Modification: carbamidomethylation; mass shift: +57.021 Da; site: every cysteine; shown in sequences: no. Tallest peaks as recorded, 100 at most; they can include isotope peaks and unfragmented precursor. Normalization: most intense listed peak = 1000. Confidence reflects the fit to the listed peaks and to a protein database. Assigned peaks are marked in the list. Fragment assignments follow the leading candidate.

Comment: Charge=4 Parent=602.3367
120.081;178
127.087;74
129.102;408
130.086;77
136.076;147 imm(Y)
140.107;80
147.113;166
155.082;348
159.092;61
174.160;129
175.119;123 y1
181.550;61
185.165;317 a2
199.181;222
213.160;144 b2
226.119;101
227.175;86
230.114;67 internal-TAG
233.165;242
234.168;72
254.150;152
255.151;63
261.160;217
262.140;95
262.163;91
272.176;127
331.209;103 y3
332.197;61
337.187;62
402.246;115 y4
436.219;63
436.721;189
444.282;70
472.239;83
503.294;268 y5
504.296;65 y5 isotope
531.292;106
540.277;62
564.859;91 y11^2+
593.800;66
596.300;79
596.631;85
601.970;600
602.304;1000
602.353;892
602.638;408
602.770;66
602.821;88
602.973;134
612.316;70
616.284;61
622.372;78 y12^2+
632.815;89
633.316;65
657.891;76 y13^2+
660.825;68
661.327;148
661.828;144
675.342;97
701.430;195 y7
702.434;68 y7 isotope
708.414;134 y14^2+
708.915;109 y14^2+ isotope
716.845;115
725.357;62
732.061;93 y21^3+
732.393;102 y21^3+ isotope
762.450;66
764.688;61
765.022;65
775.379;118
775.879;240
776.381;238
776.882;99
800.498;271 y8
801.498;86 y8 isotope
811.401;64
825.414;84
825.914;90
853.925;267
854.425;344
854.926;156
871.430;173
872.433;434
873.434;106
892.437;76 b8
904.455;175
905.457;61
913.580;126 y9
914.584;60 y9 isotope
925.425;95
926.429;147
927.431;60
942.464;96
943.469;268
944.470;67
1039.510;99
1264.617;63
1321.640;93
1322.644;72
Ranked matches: {"IVADKDYSVTAN[+0.9840]SKIVVVTAGVR": "very high"}
Precursor mass error: +0.5 ppm
Bond coverage: 13 of 22
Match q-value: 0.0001
Protein match: L-lactate dehydrogenase B chain (LDHB, P07195)
Residues: 78-100
Measured neutral mass: 2405.318 Da

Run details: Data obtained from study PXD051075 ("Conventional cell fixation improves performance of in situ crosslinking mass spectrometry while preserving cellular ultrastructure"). Organisms in this study: Escherichia coli and Homo sapiens. Experimental condition: strain: A549; material: cells; treatment: no fixation; dose: 1 mM labeling reagent; time: 30 min labeling; medium: Ham's F-12K with 10% FBS. The proteins underwent trypsin digestion. Fragmentation: HCD; instrument: Orbitrap Eclipse.